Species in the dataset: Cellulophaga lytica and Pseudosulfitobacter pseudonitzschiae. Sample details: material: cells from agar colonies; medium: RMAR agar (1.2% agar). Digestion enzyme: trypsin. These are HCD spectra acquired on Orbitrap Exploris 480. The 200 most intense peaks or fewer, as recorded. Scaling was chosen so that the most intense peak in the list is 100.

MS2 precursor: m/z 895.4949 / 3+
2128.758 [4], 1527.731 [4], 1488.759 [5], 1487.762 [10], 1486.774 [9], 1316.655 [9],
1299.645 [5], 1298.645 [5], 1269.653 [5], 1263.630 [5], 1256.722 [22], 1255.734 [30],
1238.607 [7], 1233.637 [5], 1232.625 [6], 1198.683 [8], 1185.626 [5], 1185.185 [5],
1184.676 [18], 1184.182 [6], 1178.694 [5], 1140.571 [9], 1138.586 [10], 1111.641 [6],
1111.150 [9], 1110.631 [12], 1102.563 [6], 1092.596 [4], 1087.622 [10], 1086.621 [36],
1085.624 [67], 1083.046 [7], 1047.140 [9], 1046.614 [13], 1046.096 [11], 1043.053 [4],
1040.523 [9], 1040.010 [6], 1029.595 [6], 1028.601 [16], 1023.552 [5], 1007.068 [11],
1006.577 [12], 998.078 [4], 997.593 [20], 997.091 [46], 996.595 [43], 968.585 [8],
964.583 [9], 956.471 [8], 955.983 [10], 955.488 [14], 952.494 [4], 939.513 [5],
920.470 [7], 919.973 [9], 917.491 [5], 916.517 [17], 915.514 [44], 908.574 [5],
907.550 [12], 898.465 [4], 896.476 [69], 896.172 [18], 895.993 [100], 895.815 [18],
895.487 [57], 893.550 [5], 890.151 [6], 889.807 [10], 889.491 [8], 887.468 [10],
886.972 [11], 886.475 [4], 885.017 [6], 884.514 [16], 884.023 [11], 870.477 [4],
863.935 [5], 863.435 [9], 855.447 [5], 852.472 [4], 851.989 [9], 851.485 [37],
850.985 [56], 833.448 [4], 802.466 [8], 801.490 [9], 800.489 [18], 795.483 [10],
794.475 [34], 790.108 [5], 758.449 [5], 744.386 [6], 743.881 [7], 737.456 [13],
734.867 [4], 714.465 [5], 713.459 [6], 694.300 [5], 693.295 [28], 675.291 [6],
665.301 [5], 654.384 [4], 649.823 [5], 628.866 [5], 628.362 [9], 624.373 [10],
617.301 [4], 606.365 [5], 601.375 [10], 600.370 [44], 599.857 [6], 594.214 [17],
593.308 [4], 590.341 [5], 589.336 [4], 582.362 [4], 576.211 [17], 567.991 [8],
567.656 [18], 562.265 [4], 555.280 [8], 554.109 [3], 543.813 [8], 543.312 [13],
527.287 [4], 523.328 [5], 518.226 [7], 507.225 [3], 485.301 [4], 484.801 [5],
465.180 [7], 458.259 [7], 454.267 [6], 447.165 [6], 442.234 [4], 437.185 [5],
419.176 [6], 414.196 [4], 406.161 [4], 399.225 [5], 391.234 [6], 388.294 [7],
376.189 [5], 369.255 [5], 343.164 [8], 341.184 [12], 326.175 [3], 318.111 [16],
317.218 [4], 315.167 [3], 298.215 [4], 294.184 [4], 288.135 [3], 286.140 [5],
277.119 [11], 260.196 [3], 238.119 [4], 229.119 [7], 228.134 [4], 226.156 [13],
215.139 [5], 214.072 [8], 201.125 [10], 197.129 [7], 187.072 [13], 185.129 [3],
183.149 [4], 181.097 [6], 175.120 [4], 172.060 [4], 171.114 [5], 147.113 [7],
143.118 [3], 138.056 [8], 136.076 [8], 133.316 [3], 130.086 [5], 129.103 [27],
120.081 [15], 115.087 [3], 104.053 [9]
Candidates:
1. EGMFEVPKPLSTLGIGIDSLPDKIK (99%)
PTMs: none
Calculated mass: 2683.4506 Da
Error: +4.6 ppm
Explained intensity: 50%
Bond coverage: 18 of 24
Protein's organism: Cellulophaga lytica
Order not fixed by the main ion series: E1-G2, P7-K8, P9-T12, P21-D22
Peak annotations: Imm-M = 104.053 | Imm-F = 120.081 | y1-H2O = 129.103 | y1-NH3 = 130.086 | LG-CO internal = 143.118 | y1 = 147.113 | LG internal = 171.114 | b2 = 187.072 | VP internal = 197.129 | LS internal = 201.125 | TL internal = 215.139 | PK internal = 226.156 | GIG internal = 228.134 | EV internal = 229.119 | y2 = 260.196 | FE internal = 277.119 | GID internal = 286.140 | b3 = 318.111 | PDK internal = 341.184 | FEV internal = 376.189 | y3 = 388.294 | PLST internal = 399.225 | a4 = 437.185 | b4-H2O = 447.165 | EVPK internal = 454.267 | y8^2 = 458.259 | b4 = 465.180 | MFEV internal = 507.225 | PKPLS internal = 523.328 | y10^2 = 543.312 | y10^2+i = 543.813 | b5-H2O = 576.211 | y5-H2O = 582.362 | b5 = 594.214 | y11^2 = 599.857 | y5 = 600.370 | y5+i = 601.375 | PKPLST internal = 624.373 | y12^2 = 628.362 | y12^2+i = 628.866 | b12-H2O^2 = 649.823 | a6 = 665.301 | b6-H2O = 675.291 | b6 = 693.295 | b6+i = 694.300 | y6 = 713.459 | y6+i = 714.465 | b14-H2O^2 = 734.867 | b14^2 = 743.881 | b14^2+i = 744.386 | y7 = 800.489 | y7+i = 801.490 | y17^2 = 884.023 | prec-H2O^3 = 889.491 | prec-NH3^3 = 889.807 | prec^3 = 895.487 | prec^3+i = 895.815 | y8 = 915.514 | y8+i = 916.517 | y19^2 = 996.595 | y19^2+i = 997.091 | y19^2+2i = 997.593 | y9 = 1028.601 | y9+i = 1029.595 | b20^2 = 1043.053 | b21-NH3^2 = 1083.046 | y10 = 1085.624 | y10+i = 1086.621 | y10+2i = 1087.622 | y21^2 = 1110.631 | b22-NH3^2 = 1140.571 | y22^2 = 1184.182 | y11 = 1198.683 | y12 = 1255.734 | b12-H2O = 1298.645 | b12-H2O+i = 1299.645 | b12 = 1316.655 | b14 = 1486.774